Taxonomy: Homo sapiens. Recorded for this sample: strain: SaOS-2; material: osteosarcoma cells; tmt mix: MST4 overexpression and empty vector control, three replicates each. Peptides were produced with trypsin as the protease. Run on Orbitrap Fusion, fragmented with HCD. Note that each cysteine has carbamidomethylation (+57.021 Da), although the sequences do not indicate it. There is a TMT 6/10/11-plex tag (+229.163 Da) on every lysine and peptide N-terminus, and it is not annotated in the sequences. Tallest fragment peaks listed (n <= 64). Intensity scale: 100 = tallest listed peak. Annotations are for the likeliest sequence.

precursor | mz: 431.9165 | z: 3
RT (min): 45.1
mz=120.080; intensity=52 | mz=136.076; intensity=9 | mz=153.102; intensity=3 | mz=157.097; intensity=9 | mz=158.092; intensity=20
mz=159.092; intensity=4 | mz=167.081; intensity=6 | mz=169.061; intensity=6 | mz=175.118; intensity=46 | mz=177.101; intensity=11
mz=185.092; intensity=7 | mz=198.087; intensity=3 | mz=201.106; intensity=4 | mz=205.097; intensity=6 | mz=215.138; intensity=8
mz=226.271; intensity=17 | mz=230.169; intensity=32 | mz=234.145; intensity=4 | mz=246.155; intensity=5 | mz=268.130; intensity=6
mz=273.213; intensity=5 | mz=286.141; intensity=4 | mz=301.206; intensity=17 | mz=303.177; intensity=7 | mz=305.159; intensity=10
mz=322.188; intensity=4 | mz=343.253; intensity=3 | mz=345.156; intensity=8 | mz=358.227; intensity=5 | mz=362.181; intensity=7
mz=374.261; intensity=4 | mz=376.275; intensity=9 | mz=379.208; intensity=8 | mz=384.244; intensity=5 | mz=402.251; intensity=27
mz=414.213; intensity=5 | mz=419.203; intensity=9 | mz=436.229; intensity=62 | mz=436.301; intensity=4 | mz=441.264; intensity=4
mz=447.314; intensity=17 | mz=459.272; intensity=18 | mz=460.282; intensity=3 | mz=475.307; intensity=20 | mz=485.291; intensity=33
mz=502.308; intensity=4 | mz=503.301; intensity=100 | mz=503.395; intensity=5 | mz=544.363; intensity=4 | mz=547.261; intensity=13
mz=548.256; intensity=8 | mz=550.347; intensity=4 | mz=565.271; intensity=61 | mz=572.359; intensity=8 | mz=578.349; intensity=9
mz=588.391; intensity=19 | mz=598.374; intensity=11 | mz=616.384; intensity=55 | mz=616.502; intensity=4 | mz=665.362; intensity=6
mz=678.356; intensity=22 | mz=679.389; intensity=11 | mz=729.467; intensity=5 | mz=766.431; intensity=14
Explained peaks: immonium F at 120.080 | y1-17 at 158.092 | y1 at 175.118 | internal GF-28 at 177.101 | internal GF at 205.097 | internal TL at 215.138 | tag ion at 230.169 | a1 at 273.213 | b1 at 301.206 | y2-17 at 305.159 | y2 at 322.188 | y3-17 at 362.181 | a2 at 374.261 | y3 at 379.208 | b2-18 at 384.244 | b2 at 402.251 | y4-17 at 419.203 | y4 at 436.229 | a3 at 475.307 | b3-18 at 485.291 | b3 at 503.301 | y5-18 at 547.261 | y5 at 565.271 | a4 at 588.391 | b4-18 at 598.374 | b4 at 616.384 | y6 at 678.356 | b5 at 729.467
Top hit: ATTLLEGGFR
ID confidence: 99%
Modified residues: only the fixed ones | Calculated mass: 1292.7291 Da | Error: -1.1 ppm | Intensity explained: 73% | Protein match: E3 ubiquitin-protein ligase RNF220 (RNF220, Q5VTB9) | Location: 366-375 | Protein's organism: Homo sapiens | Residues whose order the peaks leave open: none